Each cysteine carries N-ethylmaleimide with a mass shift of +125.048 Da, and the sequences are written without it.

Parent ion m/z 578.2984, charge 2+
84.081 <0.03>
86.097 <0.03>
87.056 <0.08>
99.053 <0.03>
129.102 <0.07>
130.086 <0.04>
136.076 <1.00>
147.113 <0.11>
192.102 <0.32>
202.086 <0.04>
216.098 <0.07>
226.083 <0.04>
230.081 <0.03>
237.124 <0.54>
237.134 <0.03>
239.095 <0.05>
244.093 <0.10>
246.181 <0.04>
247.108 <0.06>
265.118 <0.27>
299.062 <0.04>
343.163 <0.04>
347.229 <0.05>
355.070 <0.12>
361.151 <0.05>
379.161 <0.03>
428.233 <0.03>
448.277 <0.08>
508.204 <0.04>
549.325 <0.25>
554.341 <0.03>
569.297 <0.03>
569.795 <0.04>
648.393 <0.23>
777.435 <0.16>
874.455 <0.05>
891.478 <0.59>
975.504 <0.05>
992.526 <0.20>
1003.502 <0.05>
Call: YTNEVTTTVK
Certainty: high
Chemical formula: C50H82N12O19 | Theoretical neutral mass: 1154.5819 Da | Cleavages seen: 9 of 9 | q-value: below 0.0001 | Residues the ladder does not order: none
Assignments:
| m/z | ion |
|---|---|
| 84.081 | K-NH3 immonium |
| 87.056 | N immonium |
| 129.102 | y1-H2O |
| 130.086 | y1-NH3 |
| 136.076 | Y immonium |
| 147.113 | y1 |
| 216.098 | int. TN |
| 226.083 | int. NE-H2O |
| 237.124 | a2 |
| 244.093 | int. NE |
| 246.181 | y2 |
| 247.108 | b2-H2O |
| 265.118 | b2 |
| 343.163 | int. NEV |
| 347.229 | y3 |
| 361.151 | b3-H2O |
| 379.161 | b3 |
| 448.277 | y4 |
| 508.204 | b4 |
| 549.325 | y5 |
| 569.297 | p-H2O^2+ |
| 569.795 | p-H2O^2+ M+1 |
| 648.393 | y6 |
| 777.435 | y7 |
| 874.455 | y8-NH3 |
| 891.478 | y8 |
| 975.504 | y9-NH3 |
| 992.526 | y9 |

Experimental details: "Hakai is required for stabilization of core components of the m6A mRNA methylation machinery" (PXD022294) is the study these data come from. The specimen is from Drosophila melanogaster. Sample details: strain: S2R+; material: cells; genotype: control knockdown (lacZ dsRNA). Digestion of the proteins employed trypsin. The instrument was Q Exactive Plus, and the fragmentation method was HCD.